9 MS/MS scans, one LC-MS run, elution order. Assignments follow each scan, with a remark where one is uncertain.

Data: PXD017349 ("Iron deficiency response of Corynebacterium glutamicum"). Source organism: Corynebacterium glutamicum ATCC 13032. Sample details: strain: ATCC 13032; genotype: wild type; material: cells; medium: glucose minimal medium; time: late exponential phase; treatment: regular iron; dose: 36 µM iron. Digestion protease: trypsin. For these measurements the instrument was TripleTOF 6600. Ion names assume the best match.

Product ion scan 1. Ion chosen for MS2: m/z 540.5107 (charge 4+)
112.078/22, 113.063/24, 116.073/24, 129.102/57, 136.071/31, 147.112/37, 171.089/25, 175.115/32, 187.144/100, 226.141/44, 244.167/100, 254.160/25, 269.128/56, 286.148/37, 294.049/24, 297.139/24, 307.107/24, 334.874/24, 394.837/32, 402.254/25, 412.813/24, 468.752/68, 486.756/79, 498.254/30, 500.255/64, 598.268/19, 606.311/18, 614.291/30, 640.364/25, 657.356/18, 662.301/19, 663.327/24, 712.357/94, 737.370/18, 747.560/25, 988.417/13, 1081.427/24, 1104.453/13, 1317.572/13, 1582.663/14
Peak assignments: 147.112 = y1, 244.167 = y2, 662.301 = y6, 712.357 = b6, 606.311 = b10 2+, 663.327 = b11 2+, 129.102 = y1-H2O, 187.144 = a2
Top hit: TIERPDVREDNATSDDTPK, 90%
Modifications: none
Calculated mass: 2158.0138 Da
Explained intensity: 32%
Bond coverage: 6 of 18
Order taken from the database: T1-D6, V7-D10, A12-T13, S14-T17

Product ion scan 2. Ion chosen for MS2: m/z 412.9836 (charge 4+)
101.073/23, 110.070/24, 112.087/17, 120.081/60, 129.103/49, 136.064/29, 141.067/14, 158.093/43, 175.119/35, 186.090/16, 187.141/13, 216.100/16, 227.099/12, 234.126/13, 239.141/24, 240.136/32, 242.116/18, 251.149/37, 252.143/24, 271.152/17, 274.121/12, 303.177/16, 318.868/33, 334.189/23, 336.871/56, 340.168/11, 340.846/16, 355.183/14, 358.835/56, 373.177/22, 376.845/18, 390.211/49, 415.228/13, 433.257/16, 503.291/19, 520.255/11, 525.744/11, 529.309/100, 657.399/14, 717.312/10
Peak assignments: 175.119 = y1, 529.309 = y5, 657.399 = y6, 251.149 = b2, 158.093 = y1-NH3, 415.228 = y4-NH3, 334.189 = b3-H2O, 433.257 = b4-H2O, 110.070 = Imm-H, 112.087 = Imm-R-NH3
Top hit: LHTVQLGDQKPGSLR, 90%
Modifications: none
Calculated mass: 1647.9057 Da
Explained intensity: 31%
Bond coverage: 4 of 14
Order taken from the database: L1-H2, T3-Q9, P11-L14

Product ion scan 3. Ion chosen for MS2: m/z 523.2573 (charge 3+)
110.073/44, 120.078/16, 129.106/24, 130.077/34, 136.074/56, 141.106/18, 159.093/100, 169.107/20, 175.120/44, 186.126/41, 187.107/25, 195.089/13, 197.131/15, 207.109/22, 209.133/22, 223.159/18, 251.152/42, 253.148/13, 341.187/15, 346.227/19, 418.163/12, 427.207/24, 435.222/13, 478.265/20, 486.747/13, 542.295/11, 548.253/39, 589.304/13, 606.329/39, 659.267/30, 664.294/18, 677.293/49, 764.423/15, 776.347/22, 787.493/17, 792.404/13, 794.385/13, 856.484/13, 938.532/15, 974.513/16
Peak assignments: 175.120 = y1, 548.253 = y5, 677.293 = y6, 776.347 = y7, 251.152 = b2, 606.329 = b6, 792.404 = b7, 659.267 = y6-H2O, 346.227 = b3-H2O, 589.304 = b6-NH3, 223.159 = a2, 764.423 = a7, 110.073 = Imm-H, 159.093 = Imm-W
Top hit: HLIGGQWVEGNSDR, 90%
Modifications: none
Calculated mass: 1566.7539 Da
Explained intensity: 49%
Bond coverage: 6 of 13
Order taken from the database: H1-L2, I3-Q6, G10-D13

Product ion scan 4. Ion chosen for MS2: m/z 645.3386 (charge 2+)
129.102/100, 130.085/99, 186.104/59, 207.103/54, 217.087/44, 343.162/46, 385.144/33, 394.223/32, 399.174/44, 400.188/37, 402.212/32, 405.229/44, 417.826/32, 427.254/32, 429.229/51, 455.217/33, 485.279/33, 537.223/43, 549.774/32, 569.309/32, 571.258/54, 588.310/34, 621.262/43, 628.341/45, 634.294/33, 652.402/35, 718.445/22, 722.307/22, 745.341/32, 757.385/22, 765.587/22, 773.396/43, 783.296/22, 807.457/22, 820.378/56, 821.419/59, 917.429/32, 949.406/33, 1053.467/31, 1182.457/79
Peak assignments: 405.229 = y3, 634.294 = y5, 820.378 = y6, 949.406 = y7, 549.774 = b9-NH3 2+
Top hit: KIVEWNDMVR, 90%
Modifications: none
Calculated mass: 1288.6598 Da
Explained intensity: 12%
Bond coverage: 4 of 9
Order taken from the database: K1-V3, N6-D7, M8-R10

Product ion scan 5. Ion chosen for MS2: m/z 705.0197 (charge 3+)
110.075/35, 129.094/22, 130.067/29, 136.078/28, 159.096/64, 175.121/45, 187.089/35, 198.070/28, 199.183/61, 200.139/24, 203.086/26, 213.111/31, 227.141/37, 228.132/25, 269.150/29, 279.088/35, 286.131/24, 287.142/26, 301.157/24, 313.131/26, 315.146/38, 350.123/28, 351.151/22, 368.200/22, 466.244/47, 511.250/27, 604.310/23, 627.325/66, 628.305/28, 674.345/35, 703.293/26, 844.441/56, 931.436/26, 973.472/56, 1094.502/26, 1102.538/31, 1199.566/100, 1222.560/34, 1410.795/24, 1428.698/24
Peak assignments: 175.121 = y1, 466.244 = y4, 674.345 = y6, 844.441 = y8, 973.472 = y9, 1102.538 = y10, 1199.566 = y11, 1428.698 = y14, 199.183 = a2, 136.078 = Imm-Y
Top hit: LIGSWQAGTPEEGLAHYGAR, 90%
Modifications: none
Calculated mass: 2112.0389 Da
Explained intensity: 35%
Bond coverage: 8 of 19
Order taken from the database: L1-Q6, A7-T9, G13-L14, A15-H16, Y17-A19

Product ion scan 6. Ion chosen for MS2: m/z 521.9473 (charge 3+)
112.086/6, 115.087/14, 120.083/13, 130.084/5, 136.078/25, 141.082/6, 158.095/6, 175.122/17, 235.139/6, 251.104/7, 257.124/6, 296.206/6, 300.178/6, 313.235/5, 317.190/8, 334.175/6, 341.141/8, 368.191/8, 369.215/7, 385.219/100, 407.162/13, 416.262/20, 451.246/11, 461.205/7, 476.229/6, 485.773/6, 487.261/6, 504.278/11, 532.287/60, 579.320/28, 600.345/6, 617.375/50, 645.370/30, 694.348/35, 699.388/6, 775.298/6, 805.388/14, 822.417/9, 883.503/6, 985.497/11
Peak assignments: 175.122 = y1, 317.190 = y3, 416.262 = y4, 579.320 = y5, 694.348 = y6, 822.417 = y7, 385.219 = b3, 532.287 = b4, 645.370 = b5, 985.497 = b8, 158.095 = y1-NH3, 805.388 = y7-NH3, 368.191 = b3-NH3, 617.375 = a5, 334.175 = internal YVA, 112.086 = Imm-R-NH3, 120.083 = Imm-F, 136.078 = Imm-Y
Top hit: RLDFLPQDYVAAR, 99%
Modifications: none
Calculated mass: 1562.8205 Da
Explained intensity: 73%
Bond coverage: 9 of 12
Order taken from the database: R1-D3

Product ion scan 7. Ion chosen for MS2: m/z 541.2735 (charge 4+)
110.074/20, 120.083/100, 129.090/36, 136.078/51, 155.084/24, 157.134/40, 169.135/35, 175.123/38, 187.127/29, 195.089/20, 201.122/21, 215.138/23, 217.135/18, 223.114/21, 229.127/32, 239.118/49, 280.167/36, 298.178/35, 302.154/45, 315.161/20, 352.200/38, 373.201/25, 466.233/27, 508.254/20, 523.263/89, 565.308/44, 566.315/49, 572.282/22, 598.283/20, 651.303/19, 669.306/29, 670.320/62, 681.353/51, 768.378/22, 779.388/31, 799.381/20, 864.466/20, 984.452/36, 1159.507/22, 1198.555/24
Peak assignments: 466.233 = y4, 523.263 = y5, 670.320 = y6, 799.381 = y7, 984.452 = y9, 239.118 = b2, 352.200 = b3, 669.306 = b6, 768.378 = b7, 229.127 = y2-NH3, 651.303 = b6-H2O, 201.122 = internal VT, 215.138 = internal TL, 280.167 = internal PVT-H2O, 298.178 = internal PVT, 110.074 = Imm-H, 120.083 = Imm-F, 136.078 = Imm-Y
Top hit: THLMDAVPVTLGQEFGGYAR, 90%
Modifications: none
Calculated mass: 2161.0626 Da
Explained intensity: 52%
Bond coverage: 9 of 19
Order taken from the database: T1-H2, M4-A6, P8-L11, G12-Q13, G17-R20

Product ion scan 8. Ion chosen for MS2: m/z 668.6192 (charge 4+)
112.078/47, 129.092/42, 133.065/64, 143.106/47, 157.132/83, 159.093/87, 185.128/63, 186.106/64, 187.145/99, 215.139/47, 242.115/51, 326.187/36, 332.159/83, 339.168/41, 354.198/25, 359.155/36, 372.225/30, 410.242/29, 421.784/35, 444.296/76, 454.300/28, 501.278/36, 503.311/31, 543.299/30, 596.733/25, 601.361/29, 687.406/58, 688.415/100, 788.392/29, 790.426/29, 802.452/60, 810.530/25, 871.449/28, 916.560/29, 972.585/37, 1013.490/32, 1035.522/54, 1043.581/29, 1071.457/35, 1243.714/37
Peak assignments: 444.296 = y4, 687.406 = y7, 802.452 = y8, 1043.581 = y11, 185.128 = b2, 410.242 = b5-H2O, 157.132 = a2, 332.159 = internal PAY, 359.155 = internal DGSV, 159.093 = Imm-W
Top hit: ALATALGKPAYWIASNAGLDGSVVVAR, 60%; anything else, 40%

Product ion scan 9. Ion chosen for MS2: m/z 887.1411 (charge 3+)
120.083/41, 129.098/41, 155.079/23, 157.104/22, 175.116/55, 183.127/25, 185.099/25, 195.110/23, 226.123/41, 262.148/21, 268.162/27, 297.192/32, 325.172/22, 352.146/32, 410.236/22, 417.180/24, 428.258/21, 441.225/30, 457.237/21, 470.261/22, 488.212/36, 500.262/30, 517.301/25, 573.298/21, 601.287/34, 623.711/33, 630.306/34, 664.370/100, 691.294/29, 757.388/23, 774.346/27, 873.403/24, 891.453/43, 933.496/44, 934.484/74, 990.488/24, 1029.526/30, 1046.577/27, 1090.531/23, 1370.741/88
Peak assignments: 175.116 = y1, 517.301 = y5, 664.370 = y6, 933.496 = y9, 1046.577 = y10, 1370.741 = y14, 691.294 = b6, 990.488 = b9, 428.258 = y4-H2O, 1029.526 = y10-NH3, 774.346 = b7-H2O, 873.403 = b8-H2O, 268.162 = internal LPG, 488.212 = internal PGDFA, 120.083 = Imm-F
Top hit: NFKEGDTVVVSLPGAVLPGDFAISAR, 90%
Modifications: none
Calculated mass: 2658.4017 Da
Explained intensity: 45%
Bond coverage: 8 of 25
Order taken from the database: N1-D6, T7-V9, V10-L12, P13-V16, P18-D20, A22-A25